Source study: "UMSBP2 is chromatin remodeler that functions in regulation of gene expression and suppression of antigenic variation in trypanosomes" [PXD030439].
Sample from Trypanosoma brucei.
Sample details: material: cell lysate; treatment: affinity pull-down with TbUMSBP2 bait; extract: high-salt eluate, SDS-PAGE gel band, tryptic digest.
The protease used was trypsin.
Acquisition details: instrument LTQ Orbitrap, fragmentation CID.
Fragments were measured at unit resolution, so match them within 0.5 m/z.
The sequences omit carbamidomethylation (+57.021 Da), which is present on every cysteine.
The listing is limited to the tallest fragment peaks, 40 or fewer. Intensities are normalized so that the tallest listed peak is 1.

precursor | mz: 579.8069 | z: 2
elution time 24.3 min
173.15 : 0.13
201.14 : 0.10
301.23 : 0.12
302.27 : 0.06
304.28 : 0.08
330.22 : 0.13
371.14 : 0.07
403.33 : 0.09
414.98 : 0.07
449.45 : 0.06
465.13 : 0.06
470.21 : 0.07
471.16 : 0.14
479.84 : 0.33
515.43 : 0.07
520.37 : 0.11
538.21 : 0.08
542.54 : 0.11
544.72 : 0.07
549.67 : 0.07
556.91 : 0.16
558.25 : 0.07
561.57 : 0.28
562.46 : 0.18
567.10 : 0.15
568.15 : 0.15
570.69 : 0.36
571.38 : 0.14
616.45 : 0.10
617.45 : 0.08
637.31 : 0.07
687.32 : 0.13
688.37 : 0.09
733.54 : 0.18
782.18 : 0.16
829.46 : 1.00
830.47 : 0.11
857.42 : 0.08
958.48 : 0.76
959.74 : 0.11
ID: TVEPDTLVER - 95%
Mods: none
Formula: C49H83N13O19
Monoisotopic mass: 1157.5928 Da
Mass error: +5.5 ppm
Share of listed intensity explained: 50%
Backbone bonds with an ion: 4 of 9
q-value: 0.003
Residues the ladder does not order: T1-V2, P4-L7, E9-R10
Peak annotations: y7 829.46; y8 958.48; precursor-H2O 2+ 570.69; y8 2+ 479.84; b3 330.22; a2 173.15; y7 M+1 830.47; y9-H2O 2+ 520.37; b2 201.14; y3 403.33; y2 304.28